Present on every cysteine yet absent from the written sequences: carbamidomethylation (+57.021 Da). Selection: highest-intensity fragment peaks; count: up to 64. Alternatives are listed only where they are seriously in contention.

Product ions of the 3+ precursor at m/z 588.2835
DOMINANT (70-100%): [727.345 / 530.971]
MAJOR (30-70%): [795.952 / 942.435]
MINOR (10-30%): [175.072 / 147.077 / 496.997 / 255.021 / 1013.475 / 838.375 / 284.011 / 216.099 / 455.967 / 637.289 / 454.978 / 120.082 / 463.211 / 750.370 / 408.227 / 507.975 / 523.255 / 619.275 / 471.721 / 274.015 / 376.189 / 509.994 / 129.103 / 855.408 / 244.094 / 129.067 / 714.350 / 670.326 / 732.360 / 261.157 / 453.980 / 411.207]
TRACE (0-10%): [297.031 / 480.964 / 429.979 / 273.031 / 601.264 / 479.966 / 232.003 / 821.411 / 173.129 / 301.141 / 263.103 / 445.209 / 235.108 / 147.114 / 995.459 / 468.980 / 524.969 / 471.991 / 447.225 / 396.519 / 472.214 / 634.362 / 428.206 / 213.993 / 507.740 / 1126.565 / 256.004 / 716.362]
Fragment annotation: 727.345: y6+ | 942.435: y8+ | 175.072: b2+ | 147.077: a2+ | 1013.475: y9+ | 838.375: y7-NH3+ | 216.099: internal SQ | 637.289: b6+ | 120.082: imm F | 463.211: y8-NH3++ | 750.370: b7+ | 408.227: y3+ | 523.255: y4+ | 619.275: b6-H2O+ | 471.721: y8++ | 376.189: internal IDF | 129.103: y1-H2O+ | 855.408: y7+ | 244.094: b3-H2O+ | 670.326: y5+ | 732.360: b7-H2O+ | 261.157: y2+ | 821.411: b8+ | 263.103: internal DF | 235.108: internal DF-CO | 147.114: y1+ | 995.459: y9-H2O+ | 447.225: internal DFLA | 428.206: y7++ | 1126.565: y10+
Assignment: SSSIDFLASQGFDFNK, probability 0.99
Elemental formula: C79H115N19O27
Error: +4.4 ppm
Share of listed intensity explained: 54%
Cleavages seen: 11 of 15
Protein: Poly(A)-specific ribonuclease PARN (PARN, O95453)
Location: 110-125
Protein's organism: Homo sapiens
Measured neutral mass: 1761.829 Da

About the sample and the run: In terms of species, the sample is from Homo sapiens. Acquired with HCD fragmentation.